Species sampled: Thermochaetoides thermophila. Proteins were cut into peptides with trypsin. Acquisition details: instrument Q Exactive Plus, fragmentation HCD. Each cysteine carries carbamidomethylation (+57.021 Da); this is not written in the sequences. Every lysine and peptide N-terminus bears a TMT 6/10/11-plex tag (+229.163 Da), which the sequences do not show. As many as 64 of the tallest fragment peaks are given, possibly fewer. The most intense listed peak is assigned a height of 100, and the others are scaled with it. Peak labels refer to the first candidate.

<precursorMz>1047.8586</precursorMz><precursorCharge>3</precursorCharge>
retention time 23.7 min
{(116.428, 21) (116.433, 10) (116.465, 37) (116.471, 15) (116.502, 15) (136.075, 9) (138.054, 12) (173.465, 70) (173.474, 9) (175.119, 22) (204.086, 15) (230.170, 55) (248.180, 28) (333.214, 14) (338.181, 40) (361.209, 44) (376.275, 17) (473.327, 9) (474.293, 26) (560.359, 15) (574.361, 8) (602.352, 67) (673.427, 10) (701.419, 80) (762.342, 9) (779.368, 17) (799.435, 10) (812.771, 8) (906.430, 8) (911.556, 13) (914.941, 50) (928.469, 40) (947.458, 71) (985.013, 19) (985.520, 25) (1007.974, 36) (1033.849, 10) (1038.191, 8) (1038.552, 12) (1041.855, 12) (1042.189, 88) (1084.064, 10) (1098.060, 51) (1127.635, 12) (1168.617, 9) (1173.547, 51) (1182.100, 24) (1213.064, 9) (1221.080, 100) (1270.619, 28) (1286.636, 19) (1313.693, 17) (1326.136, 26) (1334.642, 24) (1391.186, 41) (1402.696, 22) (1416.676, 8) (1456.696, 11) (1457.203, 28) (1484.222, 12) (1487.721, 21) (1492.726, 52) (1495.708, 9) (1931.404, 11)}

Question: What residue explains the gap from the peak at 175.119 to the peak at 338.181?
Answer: The gap equals 163.062 and corresponds to tyrosine (Y), which has a residue mass of 163.063.

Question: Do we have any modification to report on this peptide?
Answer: Nope.

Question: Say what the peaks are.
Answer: 136.075 -> imm(Y), 175.119 -> y1, 230.170 -> intact tag, 333.214 -> a1, 338.181 -> y2, 361.209 -> b1, 474.293 -> b2, 574.361 -> a3, 602.352 -> b3, 673.427 -> a4, 701.419 -> b4, 762.342 -> y6-NH3, 779.368 -> y6, 799.435 -> b12 2+, 906.430 -> y15-NH3 2+, 911.556 -> b6, 914.941 -> y15 2+, 928.469 -> b14 2+, 947.458 -> y8, 985.013 -> b15 2+, 985.520 -> b15 2+ 13C, 1007.974 -> y17 2+, 1041.855 -> p-H2O 3+, 1042.189 -> p-NH3 3+, 1098.060 -> b17 2+, 1127.635 -> b8, 1173.547 -> y10, 1182.100 -> b19 2+, 1221.080 -> y21 2+, 1270.619 -> y22 2+, 1286.636 -> y11, 1313.693 -> b10, 1326.136 -> y23-NH3 2+, 1334.642 -> y23 2+, 1391.186 -> y24 2+, 1402.696 -> b23 2+, 1484.222 -> b24 2+

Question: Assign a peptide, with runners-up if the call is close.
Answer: {"MIQVPLSEGEQREELPEPAPSQEYR": "99%"}

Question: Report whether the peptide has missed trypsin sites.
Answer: Missed sites: 1, after R12.

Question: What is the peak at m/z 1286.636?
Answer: The peak at m/z 1286.636 is y11: the last 11 residues (LPEPAPSQEYR), charge 1+.